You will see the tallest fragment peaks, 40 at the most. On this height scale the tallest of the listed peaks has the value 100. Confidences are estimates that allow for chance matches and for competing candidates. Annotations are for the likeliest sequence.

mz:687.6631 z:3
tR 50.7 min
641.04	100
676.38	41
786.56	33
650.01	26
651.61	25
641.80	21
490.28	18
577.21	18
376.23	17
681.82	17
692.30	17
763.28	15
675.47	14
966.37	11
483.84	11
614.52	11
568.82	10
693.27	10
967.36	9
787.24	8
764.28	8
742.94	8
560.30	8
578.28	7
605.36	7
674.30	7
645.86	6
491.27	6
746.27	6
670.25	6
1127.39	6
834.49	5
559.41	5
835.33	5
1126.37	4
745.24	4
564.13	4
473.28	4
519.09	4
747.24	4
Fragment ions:
376.23 → y1
490.28 → y2
577.21 → y3
692.30 → y4
763.28 → y5
578.28 → b3
966.37 → b6
483.84 → b6²⁺
1126.37 → b7
564.13 → b7²⁺
614.52 → b8²⁺
650.01 → b9²⁺
742.94 → b11²⁺
786.56 → b12²⁺
473.28 → y2-NH3
674.30 → y4-H2O
745.24 → y5-H2O
746.27 → y5-NH3
641.04 → b9-H2O²⁺
676.38 → b10-H2O²⁺
681.82 → parent-H2O³⁺
491.27 → y2 13C
693.27 → y4 13C
747.24 → y5-NH3 13C
764.28 → y5 13C
Top hit: (+229.16)-GQYC(+57.02)DIC(+57.02)TAAN(+0.98)SNK(+229.16)
Estimated confidence: high
Elemental formula: C79[13C]8H139N21[15N]2O30S2
Monoisotopic mass: 2059.9709 Da
Precursor error: -1.6 ppm
Explained intensity: 75%
Bond coverage: 9 of 13
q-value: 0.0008
Protein match: Laminin subunit alpha-5 (LAMA5, O15230)
Species: Homo sapiens
Residues whose order the peaks leave open: G1-Y3, C4-I6

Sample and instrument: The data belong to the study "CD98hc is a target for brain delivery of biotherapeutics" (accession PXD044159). The analysed material came from Homo sapiens. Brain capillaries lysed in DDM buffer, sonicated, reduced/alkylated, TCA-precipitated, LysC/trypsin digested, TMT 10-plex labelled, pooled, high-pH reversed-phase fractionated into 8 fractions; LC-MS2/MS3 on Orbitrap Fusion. Digestion enzyme: trypsin. Instrument and fragmentation method: Orbitrap Fusion, CID. Fragments were measured at unit resolution, so match them within 0.5 m/z.